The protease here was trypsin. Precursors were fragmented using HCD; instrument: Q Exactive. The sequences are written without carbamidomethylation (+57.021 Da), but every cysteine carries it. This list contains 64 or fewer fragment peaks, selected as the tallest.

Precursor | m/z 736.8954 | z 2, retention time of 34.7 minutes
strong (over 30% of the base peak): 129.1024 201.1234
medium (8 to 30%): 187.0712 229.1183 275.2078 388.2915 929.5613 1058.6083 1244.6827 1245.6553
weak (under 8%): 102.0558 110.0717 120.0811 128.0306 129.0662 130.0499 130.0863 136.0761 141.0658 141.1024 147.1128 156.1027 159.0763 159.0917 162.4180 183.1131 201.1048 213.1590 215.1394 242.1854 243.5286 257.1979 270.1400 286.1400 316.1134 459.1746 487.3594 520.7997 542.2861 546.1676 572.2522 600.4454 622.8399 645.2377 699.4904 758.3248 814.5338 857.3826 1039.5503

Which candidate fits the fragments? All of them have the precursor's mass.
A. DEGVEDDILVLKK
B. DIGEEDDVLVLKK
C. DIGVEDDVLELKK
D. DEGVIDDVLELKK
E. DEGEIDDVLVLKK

B, namely DIGEEDDVLVLKK. Count the b and y ions that match: 6 for A, 12 for B, 7 for C, 3 for D and 7 for E.

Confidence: high
Interpreted peaks:
- immonium E, 102.06
- y1-H2O, 129.10
- y1-NH3, 130.09
- y1, 147.11
- internal-GE-CO, 159.08
- internal-GE, 187.07
- a2, 201.12
- internal-VL, 213.16
- b2, 229.12
- internal-LK, 242.19
- y2-H2O, 257.20
- y2, 275.21
- b3, 286.14
- internal-GEE, 316.11
- y3, 388.29
- internal-EDDV, 459.17
- y4, 487.36
- y9-H2O^2+, 520.80
- y5, 600.45
- y11^2+, 622.84
- y7, 814.53
- y8, 929.56
- y9, 1058.61
- y11, 1244.68